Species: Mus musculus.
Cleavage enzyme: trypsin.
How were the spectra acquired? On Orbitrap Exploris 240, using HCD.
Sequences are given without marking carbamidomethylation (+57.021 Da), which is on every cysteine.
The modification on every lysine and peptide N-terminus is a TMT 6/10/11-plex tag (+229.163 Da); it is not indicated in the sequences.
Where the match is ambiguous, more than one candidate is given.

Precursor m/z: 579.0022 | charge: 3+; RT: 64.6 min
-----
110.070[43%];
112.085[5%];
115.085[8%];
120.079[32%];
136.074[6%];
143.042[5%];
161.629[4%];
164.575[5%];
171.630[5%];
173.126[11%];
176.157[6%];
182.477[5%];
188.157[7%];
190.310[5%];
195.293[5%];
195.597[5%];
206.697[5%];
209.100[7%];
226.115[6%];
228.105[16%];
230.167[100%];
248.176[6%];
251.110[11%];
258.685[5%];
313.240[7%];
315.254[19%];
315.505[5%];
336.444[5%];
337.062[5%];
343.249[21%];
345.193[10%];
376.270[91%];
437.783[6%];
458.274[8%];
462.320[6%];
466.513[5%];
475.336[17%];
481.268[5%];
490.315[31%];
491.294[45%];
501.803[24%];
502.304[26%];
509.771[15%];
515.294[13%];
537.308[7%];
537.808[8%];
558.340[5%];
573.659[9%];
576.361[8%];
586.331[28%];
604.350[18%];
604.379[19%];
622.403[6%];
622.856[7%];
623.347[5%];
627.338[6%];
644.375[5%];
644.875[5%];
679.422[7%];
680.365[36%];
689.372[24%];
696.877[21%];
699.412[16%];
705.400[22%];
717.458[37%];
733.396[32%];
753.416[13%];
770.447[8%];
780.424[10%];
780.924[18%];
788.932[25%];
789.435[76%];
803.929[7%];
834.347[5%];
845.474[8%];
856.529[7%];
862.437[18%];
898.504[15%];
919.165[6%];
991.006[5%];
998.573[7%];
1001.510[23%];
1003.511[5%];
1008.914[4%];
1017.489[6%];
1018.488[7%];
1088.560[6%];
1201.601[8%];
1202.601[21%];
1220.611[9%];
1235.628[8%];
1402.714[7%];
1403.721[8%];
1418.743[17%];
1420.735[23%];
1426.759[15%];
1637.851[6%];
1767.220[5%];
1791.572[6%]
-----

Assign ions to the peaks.
intact tag (230.17) | y1 (376.27) | y2 (491.29) | y4 (717.46) | b9++ (680.37) | imm F (120.08) | b4 (733.40) | b2 (490.32) | y6++ M+1 (502.30) | y6++ (501.80) | b6-NH3 (1001.51) | a4 (705.40) | y9++ (696.88) | b1 (343.25) | a1 (315.25) | y3 (604.38) | b5 (862.44) | b3 (604.35) | b6++ (509.77) | a3 (576.36) | y5-NH3 (856.53) | b8++ (622.86) | a2 (462.32) | y8++ (623.35) | imm R-NH3 (112.09)

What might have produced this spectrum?
LFNEERLIDK - 99%

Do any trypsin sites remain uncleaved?
Missed sites: 1, after R6.

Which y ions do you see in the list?
y1, y2, y3, y4, y6, y8 and y9.

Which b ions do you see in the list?
b1, b2, b3, b4, b5, b6, b8 and b9.

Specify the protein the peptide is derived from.
WD repeat-containing protein 20 (Wdr20, Q9D5R2), residues 140 to 149 (not unique: other genes encoding it, 2).